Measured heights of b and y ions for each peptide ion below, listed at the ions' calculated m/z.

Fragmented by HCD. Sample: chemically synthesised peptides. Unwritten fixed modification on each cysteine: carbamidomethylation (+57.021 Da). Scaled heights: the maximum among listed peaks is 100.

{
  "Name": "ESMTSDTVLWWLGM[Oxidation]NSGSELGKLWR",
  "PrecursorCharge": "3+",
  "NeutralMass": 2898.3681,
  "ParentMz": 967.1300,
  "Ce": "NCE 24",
  "mz_values": [175.119, 217.082, 348.122, 449.170, 725.859, 782.401, 851.345, 875.441, 968.480, 1025.022, 1074.557, 1125.080, 1182.594, 1226.110, 1246.654, 1276.634, 1342.154, 1450.711],
  "intensity_values": [9, 14, 6, 9, 38, 30, 7, 67, 100, 81, 30, 23, 37, 55, 4, 50, 13, 5],
  "ion": ["y1", "b2", "b3", "b4", "y13(2+)", "y14(2+)", "b8", "y15(2+)", "y16(2+)", "y17(2+)", "y18(2+)", "y19(2+)", "y20(2+)", "y21(2+)", "y11", "y22(2+)", "y23(2+)", "y13"]
}

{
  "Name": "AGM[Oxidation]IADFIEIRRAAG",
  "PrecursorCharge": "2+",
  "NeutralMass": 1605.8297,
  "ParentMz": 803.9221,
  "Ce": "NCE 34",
  "mz_values": [276.101, 374.215, 516.801, 530.316, 574.315, 609.833, 643.400, 666.375, 695.369, 1032.595, 1147.622, 1218.659],
  "intensity_values": [15, 7, 100, 2, 5, 4, 11, 7, 4, 4, 3, 4],
  "ion": ["b3", "y4", "y9(2+)", "y5", "y10(2+)", "y11(2+)", "y6", "y12(2+)", "b12(2+)", "y9", "y10", "y11"]
}

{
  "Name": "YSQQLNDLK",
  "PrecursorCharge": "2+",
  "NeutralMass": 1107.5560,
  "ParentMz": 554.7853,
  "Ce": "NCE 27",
  "mz_values": [147.113, 251.103, 260.197, 375.224, 379.161, 429.738, 473.254, 489.267, 507.220, 602.351, 620.304, 730.409, 734.347, 849.374, 858.468, 945.500, 962.458],
  "intensity_values": [26, 52, 54, 16, 11, 41, 23, 50, 16, 78, 11, 90, 3, 9, 72, 100, 3],
  "ion": ["y1", "b2", "y2", "y3", "b3", "y7(2+)", "y8(2+)", "y4", "b4", "y5", "b5", "y6", "b6", "b7", "y7", "y8", "b8"]
}

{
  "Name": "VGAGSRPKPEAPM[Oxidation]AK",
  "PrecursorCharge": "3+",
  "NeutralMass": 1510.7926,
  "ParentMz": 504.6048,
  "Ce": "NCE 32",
  "mz_values": [147.113, 157.097, 218.150, 228.134, 365.185, 380.189, 462.238, 525.788, 528.289, 533.275, 574.315, 614.329, 625.342, 642.840, 647.832, 662.318, 678.359, 683.351, 706.869, 753.437, 759.371, 984.518, 1050.569],
  "intensity_values": [5, 17, 3, 2, 1, 7, 8, 2, 3, 4, 1, 2, 4, 16, 2, 1, 23, 2, 100, 5, 4, 1, 1],
  "ion": ["y1", "b2", "y2", "b3", "y3", "y7(2+)", "y4", "b11(2+)", "b6", "y5", "b12(2+)", "y11(2+)", "b7", "y12(2+)", "b13(2+)", "y6", "y13(2+)", "b14(2+)", "y14(2+)", "b8", "y7", "y9", "b11"]
}

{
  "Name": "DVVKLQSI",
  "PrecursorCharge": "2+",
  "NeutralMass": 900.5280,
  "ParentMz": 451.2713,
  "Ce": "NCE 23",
  "mz_values": [132.102, 215.103, 219.134, 314.171, 342.208, 344.224, 347.193, 385.724, 393.758, 442.266, 460.277, 555.350, 588.372, 683.409, 687.440, 770.441],
  "intensity_values": [12, 48, 20, 5, 1, 2, 2, 2, 1, 6, 2, 3, 20, 16, 100, 15],
  "ion": ["y1", "b2", "y2", "b3", "b6(2+)", "y6(2+)", "y3", "b7(2+)", "y7(2+)", "b4", "y4", "b5", "y5", "b6", "y6", "b7"]
}

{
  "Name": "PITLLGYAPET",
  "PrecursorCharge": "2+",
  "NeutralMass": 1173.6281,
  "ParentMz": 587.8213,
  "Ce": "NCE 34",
  "mz_values": [120.066, 211.144, 249.108, 312.192, 346.161, 417.198, 425.276, 538.360, 595.381, 758.445, 829.482],
  "intensity_values": [33, 21, 8, 37, 100, 16, 30, 12, 16, 10, 12],
  "ion": ["y1", "b2", "y2", "b3", "y3", "y4", "b4", "b5", "b6", "b7", "b8"]
}

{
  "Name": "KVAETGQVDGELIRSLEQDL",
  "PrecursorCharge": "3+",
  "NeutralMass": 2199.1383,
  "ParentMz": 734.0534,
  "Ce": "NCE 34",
  "mz_values": [132.102, 228.171, 247.129, 299.208, 357.693, 375.187, 428.250, 493.251, 504.230, 529.298, 557.772, 586.320, 614.314, 714.378, 748.907, 792.423, 813.446, 848.965, 860.447, 913.486, 928.473, 973.531, 977.516, 985.495, 1035.029, 1086.615, 1114.537, 1227.622, 1272.679],
  "intensity_values": [84, 13, 100, 13, 6, 19, 25, 3, 4, 20, 4, 14, 8, 62, 27, 19, 27, 25, 30, 47, 23, 27, 22, 10, 39, 14, 22, 6, 3],
  "ion": ["y1", "b2", "y2", "b3", "b7(2+)", "y3", "b4", "b10(2+)", "y4", "b5", "b11(2+)", "b6", "b12(2+)", "b7", "b14(2+)", "b15(2+)", "b8", "b16(2+)", "y7", "b17(2+)", "b9", "y8", "b18(2+)", "b10", "b19(2+)", "y9", "b11", "b12", "y11"]
}

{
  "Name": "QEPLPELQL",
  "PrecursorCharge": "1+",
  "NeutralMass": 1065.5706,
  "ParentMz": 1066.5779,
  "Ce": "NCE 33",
  "mz_values": [258.108, 260.160, 355.161, 373.245, 468.245, 502.287, 565.298, 599.340, 694.341, 712.424, 807.425, 809.477, 935.483],
  "intensity_values": [20, 17, 24, 18, 67, 2, 2, 100, 3, 4, 3, 16, 3],
  "ion": ["b2", "y2", "b3", "y3", "b4", "y4", "b5", "y5", "b6", "y6", "b7", "y7", "b8"]
}

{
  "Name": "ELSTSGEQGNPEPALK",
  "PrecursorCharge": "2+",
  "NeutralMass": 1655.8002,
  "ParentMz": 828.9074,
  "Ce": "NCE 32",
  "mz_values": [147.113, 243.134, 260.197, 330.166, 331.234, 428.287, 575.267, 654.382, 707.844, 768.425, 825.446, 953.505, 1082.548, 1139.569, 1226.601, 1327.649, 1414.681],
  "intensity_values": [15, 15, 17, 4, 6, 100, 3, 66, 3, 12, 36, 15, 10, 37, 39, 8, 11],
  "ion": ["y1", "b2", "y2", "b3", "y3", "y4", "b6", "y6", "y14(2+)", "y7", "y8", "y9", "y10", "y11", "y12", "y13", "y14"]
}

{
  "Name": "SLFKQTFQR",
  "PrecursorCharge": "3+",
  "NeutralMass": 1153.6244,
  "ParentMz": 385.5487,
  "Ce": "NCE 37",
  "mz_values": [175.119, 201.123, 303.178, 348.192, 404.227, 450.246, 477.761, 551.294, 604.345, 679.352, 807.447, 954.516],
  "intensity_values": [55, 13, 28, 1, 18, 28, 1, 60, 2, 100, 13, 2],
  "ion": ["y1", "b2", "y2", "b3", "y6(2+)", "y3", "y7(2+)", "y4", "b5", "y5", "y6", "y7"]
}

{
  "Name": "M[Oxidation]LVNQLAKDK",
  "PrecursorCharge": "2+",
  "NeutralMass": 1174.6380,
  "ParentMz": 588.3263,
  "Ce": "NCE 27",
  "mz_values": [261.127, 262.140, 360.195, 390.235, 408.732, 458.267, 461.272, 474.238, 514.809, 515.273, 574.356, 602.297, 702.414, 715.381, 786.418, 816.457, 914.513, 915.526, 1028.610, 1029.540],
  "intensity_values": [59, 32, 66, 21, 2, 17, 28, 6, 7, 5, 20, 9, 13, 9, 8, 94, 3, 100, 12, 17],
  "ion": ["b2", "y2", "b3", "y3", "y7(2+)", "y8(2+)", "y4", "b4", "y9(2+)", "b9(2+)", "y5", "b5", "y6", "b6", "b7", "y7", "b8", "y8", "y9", "b9"]
}

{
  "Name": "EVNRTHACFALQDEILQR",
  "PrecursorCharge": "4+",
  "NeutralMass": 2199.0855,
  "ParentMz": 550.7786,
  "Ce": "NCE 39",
  "mz_values": [175.119, 208.634, 229.118, 303.178, 369.188, 404.707, 416.262, 484.722, 499.262, 529.346, 558.256, 593.775, 600.310, 650.317, 658.388, 696.851, 714.346, 737.369, 771.860, 773.415, 808.406, 901.474, 968.437, 1115.505, 1186.542, 1299.626],
  "intensity_values": [59, 3, 6, 31, 14, 15, 100, 90, 8, 55, 67, 80, 5, 12, 24, 2, 7, 19, 9, 38, 19, 3, 7, 5, 7, 5],
  "ion": ["y1", "y3(2+)", "b2", "y2", "b6(2+)", "b7(2+)", "y3", "b8(2+)", "b4", "y4", "b9(2+)", "b10(2+)", "b5", "b11(2+)", "y5", "y11(2+)", "b12(2+)", "b6", "b13(2+)", "y6", "b7", "y7", "b8", "b9", "b10", "b11"]
}